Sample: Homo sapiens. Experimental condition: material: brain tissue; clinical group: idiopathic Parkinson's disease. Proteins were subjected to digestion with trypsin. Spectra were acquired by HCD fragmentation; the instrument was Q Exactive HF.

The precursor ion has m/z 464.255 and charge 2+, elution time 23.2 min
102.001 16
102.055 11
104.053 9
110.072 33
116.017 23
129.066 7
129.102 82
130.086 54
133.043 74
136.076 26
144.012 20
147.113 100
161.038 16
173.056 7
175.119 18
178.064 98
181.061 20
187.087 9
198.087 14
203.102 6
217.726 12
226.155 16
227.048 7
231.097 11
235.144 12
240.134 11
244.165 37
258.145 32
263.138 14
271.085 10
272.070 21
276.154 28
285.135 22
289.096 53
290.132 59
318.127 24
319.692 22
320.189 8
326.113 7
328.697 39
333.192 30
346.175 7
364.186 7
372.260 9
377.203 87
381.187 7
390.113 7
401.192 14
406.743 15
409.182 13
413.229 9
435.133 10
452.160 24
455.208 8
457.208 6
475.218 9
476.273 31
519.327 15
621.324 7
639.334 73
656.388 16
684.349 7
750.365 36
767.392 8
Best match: DGVHFKPK (confidence 0.99)
Mods: none | Formula: C43H66N12O11 | Monoisotopic mass: 926.4974 Da | Share of listed intensity explained: 30% | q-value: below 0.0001 | Source protein: Neural cell adhesion molecule L1 (L1CAM, P32004) | Organism: Homo sapiens | Measured neutral mass: 926.495 Da
Marked peaks:
m/z 147.113: y1
m/z 129.102: y1-H2O
m/z 130.086: y1-NH3
m/z 328.697: y5 2+
m/z 244.165: y2
m/z 110.072: imm. H
m/z 226.155: y2-H2O
m/z 656.388: y5
m/z 406.743: y7 2+
m/z 519.327: y4
m/z 409.182: b4
m/z 413.229: int(HFK)
m/z 372.260: y3
m/z 684.349: b6
m/z 381.187: a4
m/z 173.056: b2
Apparently also in the isolation window: C(+57.02)QYVTEK/2 at m/z 464.22, with y2 276.154, b2 289.096, y3 377.203, b3 452.160, y4 476.273, y5 639.334, y6 767.392